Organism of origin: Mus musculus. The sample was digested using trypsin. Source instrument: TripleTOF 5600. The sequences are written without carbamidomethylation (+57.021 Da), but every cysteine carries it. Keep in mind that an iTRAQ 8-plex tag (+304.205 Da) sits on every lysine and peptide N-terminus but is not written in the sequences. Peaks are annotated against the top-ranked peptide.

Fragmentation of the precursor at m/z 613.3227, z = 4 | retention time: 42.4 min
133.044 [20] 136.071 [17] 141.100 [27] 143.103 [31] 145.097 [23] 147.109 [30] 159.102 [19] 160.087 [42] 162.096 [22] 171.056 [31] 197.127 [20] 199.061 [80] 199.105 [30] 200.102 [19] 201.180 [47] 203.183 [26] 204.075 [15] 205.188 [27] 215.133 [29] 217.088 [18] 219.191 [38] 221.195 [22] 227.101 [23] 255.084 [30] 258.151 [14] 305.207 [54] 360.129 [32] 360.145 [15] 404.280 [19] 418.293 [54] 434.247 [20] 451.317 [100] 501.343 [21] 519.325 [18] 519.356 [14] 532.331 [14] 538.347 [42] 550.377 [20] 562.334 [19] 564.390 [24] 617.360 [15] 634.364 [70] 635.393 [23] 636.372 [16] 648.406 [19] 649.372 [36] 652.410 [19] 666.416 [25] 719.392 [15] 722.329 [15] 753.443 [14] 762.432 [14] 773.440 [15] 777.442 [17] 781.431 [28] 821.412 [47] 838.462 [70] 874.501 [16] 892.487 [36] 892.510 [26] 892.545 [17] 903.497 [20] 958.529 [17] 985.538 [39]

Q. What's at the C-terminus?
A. The residue is lysine (K).

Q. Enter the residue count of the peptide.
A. 16 amino acid residues.

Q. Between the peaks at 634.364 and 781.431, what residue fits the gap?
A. A gap of 147.067 fits phenylalanine (F), residue mass 147.068.

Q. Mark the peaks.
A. 451.317 y1, 538.347 y2, 666.416 y3, 892.510 y5, 418.293 b1, 634.364 b3, 781.431 b4, 838.462 b5, 985.538 b6, 648.406 y3-H2O, 649.372 y3-NH3, 777.442 y4-H2O, 874.501 y5-H2O, 501.343 b2-H2O, 753.443 a4, 133.044 imm. C(cam)

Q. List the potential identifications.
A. {"LTDFGFCAQITPEQSK": "almost certain, 99%"}

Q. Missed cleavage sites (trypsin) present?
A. No.

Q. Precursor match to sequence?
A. m/z (calc) = 613.3266; error = -6.3 ppm.